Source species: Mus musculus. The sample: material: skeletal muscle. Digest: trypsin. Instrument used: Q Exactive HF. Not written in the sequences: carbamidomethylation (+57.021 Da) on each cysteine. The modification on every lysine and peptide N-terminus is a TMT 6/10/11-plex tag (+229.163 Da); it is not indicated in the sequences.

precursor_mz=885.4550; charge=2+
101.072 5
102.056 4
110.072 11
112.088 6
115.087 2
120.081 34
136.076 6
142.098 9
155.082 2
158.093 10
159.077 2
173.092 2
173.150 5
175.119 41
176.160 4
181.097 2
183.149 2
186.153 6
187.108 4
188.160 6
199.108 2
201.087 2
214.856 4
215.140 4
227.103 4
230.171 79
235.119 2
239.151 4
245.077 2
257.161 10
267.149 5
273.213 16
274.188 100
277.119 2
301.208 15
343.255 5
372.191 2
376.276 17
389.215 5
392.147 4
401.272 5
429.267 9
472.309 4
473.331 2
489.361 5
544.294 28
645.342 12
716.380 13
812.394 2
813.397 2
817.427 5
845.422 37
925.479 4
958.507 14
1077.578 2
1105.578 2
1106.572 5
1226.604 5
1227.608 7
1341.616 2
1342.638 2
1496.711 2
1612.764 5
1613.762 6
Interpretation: AQDTAELFFEDVR [very strong]
PTMs: only the fixed ones; Formula: C76[13C]4H121N18[15N]O26; Precursor mass error: +6.8 ppm; Backbone bonds with an ion: 11 of 12; Protein's organism: Mus musculus; Observed mass: 1768.895 Da; Residues the ladder does not order: F9-E10
Identified fragments:
274.19,y2+
230.17,tag ion
175.12,y1+
845.42,b6+
120.08,immonium F
544.29,b3+
273.21,a1+
301.21,b1+
958.51,b7+
716.38,b5+
645.34,b4+
158.09,y1-NH3+
257.16,y2-NH3+
429.27,b2+
1227.61,y10+ iso1
112.09,immonium R-NH3
101.07,immonium Q
1226.60,y10+
817.43,a6+
401.27,a2+
389.22,y3+
925.48,y7+
102.06,immonium E
392.15,internal-FED
245.08,internal-ED
277.12,internal-FE
155.08,internal-TA-H2O
372.19,y3-NH3+
1077.58,a8+
1105.58,b8+
201.09,internal-AE
173.09,internal-TA
1496.71,b11+
813.40,y6+ iso1
812.39,y6+